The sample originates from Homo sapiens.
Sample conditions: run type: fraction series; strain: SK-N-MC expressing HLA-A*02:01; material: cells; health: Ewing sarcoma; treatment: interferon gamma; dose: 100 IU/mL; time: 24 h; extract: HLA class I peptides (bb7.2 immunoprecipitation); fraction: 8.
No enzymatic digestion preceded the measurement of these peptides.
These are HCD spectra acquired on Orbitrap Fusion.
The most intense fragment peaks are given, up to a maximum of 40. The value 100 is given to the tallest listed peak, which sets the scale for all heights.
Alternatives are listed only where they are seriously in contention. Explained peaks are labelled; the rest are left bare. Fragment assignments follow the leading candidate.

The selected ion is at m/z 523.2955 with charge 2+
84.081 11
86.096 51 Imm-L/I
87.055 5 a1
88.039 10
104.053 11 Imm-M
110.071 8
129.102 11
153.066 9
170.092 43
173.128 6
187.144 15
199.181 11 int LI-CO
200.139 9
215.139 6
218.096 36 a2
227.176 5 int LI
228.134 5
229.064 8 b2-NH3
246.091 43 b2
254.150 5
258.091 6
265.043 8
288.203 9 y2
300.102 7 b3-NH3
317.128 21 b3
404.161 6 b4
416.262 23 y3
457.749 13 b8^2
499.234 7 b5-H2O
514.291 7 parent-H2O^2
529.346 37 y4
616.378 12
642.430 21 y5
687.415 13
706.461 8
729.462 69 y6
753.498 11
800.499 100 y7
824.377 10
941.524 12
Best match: NMASLIQRI (very high, 99%)
Formula: C44H80N14O13S
Precursor mass error: +1.4 ppm
Cleavages seen: 7 of 8
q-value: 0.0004
Neutral mass: 1044.576 Da